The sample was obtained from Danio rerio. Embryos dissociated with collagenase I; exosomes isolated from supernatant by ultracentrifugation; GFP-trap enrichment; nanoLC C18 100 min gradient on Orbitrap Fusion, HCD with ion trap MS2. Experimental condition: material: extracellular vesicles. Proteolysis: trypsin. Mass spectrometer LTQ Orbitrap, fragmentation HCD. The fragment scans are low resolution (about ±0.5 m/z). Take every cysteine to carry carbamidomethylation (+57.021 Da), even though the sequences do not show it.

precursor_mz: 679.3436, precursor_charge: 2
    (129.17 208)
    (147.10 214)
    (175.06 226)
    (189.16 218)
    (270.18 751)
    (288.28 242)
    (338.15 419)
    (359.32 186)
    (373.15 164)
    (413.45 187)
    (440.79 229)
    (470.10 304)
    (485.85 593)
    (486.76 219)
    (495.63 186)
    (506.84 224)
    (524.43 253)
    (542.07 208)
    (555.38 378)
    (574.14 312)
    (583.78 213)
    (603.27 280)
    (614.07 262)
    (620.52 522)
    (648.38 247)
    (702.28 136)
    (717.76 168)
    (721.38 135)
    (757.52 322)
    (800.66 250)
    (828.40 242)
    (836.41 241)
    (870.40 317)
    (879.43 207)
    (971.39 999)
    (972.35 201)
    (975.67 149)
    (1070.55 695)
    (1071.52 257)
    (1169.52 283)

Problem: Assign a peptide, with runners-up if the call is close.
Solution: {"STVVTLHCSPEK": 0.99}

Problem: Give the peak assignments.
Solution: y1 = 147.10, y3 = 373.15, y5 = 620.52, y6 = 757.52, y7 = 870.40, y8 = 971.39, y9 = 1070.55, y10 = 1169.52, b2 = 189.16, b3 = 288.28, b10^2 = 542.07, y1-18 = 129.17, y5-17 = 603.27, b3-18 = 270.18, b5-18 = 470.10, a4 = 359.32, y8 isotope = 972.35, y9 isotope = 1071.52

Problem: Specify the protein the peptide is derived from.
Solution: Endosome/lysosome-associated apoptosis and autophagy regulator family member 2 isoform X1 (elapor2b, A0A8M2BBU3), residues 800 to 811.